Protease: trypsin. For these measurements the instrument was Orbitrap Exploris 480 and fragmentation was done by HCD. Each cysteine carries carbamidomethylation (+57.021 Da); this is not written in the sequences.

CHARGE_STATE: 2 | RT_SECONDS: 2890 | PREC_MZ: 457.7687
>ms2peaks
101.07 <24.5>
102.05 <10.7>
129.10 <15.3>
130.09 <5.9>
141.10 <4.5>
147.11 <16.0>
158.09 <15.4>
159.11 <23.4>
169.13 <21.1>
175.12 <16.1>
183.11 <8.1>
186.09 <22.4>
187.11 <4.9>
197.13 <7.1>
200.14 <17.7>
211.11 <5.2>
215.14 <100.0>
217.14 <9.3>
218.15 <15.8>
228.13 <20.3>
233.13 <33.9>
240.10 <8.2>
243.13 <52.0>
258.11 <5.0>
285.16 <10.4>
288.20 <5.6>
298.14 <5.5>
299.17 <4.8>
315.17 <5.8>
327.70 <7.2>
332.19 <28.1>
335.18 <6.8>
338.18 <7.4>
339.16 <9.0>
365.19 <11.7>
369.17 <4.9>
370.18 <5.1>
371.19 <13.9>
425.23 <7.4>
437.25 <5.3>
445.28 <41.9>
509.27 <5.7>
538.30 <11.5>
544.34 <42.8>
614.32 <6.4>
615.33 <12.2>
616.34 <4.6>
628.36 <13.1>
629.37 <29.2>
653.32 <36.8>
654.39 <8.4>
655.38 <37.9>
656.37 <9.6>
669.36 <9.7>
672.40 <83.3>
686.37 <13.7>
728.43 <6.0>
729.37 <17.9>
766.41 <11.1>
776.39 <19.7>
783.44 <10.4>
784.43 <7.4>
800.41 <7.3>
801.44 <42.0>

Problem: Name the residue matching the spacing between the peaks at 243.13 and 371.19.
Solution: With a residue mass of 128.06, glutamine (Q) matches the gap of 128.06.

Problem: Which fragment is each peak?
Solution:
147.11,y(1)
218.15,y(2)
332.19,y(3)
445.28,y(4)
544.34,y(5)
672.40,y(6)
801.44,y(7)
243.13,b(2)
371.19,b(3)
129.10,y(1)-H2O
130.09,y(1)-NH3
200.14,y(2)-H2O
315.17,y(3)-NH3
655.38,y(6)-NH3
783.44,y(7)-H2O
215.14,a(2)
158.09,internal NA-CO
186.09,internal NA
228.13,internal QV
240.10,internal EQ-H2O
258.11,internal EQ
299.17,internal LNA
101.07,imm(Q)
102.05,imm(E)

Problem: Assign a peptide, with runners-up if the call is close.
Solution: LEQVLNAK (confidence 0.99)
Looks chimeric with: M[Oxidation]IDTVYR (2+), giving y(1) 175.12, y(2) 338.18, y(3) 437.25, y(4) 538.30, y(5) 653.32, y(6) 766.41